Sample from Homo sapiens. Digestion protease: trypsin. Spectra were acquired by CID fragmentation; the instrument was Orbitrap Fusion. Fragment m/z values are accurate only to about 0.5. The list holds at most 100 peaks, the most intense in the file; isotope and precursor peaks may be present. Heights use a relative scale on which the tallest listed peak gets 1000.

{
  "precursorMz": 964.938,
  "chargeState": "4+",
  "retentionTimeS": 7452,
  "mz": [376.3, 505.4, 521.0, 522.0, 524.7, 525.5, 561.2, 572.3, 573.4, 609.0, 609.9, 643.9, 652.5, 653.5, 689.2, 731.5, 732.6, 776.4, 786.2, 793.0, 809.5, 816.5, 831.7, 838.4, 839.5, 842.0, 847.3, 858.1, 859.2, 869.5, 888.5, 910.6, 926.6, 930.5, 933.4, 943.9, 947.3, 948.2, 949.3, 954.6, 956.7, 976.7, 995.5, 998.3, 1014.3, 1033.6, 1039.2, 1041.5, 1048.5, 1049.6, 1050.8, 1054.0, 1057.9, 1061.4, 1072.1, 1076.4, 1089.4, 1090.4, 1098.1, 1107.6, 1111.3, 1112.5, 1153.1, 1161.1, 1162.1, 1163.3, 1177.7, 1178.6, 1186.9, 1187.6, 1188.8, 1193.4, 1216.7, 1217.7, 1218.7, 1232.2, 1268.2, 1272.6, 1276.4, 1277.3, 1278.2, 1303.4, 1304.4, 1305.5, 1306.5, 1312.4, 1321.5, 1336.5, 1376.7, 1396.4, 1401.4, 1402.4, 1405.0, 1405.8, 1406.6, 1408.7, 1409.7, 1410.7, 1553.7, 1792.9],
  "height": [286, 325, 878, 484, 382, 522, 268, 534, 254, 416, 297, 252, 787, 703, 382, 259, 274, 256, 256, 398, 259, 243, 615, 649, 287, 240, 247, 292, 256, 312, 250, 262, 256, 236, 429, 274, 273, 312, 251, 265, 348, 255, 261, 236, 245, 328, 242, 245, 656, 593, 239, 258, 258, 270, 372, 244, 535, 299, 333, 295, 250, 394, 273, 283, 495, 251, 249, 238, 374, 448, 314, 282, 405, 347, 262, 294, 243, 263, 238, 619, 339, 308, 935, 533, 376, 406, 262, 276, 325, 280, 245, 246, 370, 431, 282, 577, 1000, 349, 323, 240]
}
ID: (tmt)-VC(cam)ELDEN(deam)NTPMC(cam)VC(cam)QDPTSC(cam)PAPIGEFEK(tmt) (55%); alternatively (tmt)-VC(cam)ELDENN(deam)TPMC(cam)VC(cam)QDPTSC(cam)PAPIGEFEK(tmt) (35%)
The doubt is over which residue is modified.
Marked peaks under the best match: y1+ at 376.3 | y2+ at 505.4 | y9++ at 609.0 | y3+ at 652.5 | b4+ at 731.5 | y11++ at 732.6 | y5+ at 838.4 | y5+ 13C at 839.5 | y7+ at 1048.5 | b16-H2O++ at 1089.4 | y9+ at 1216.7 | y9+ 13C at 1217.7 | b19-H2O++ at 1232.2 | y20++ at 1276.4 | b20++ at 1321.5 | y10+ at 1376.7 | b10+ at 1402.4 | b22++ at 1405.0 | b13+ at 1792.9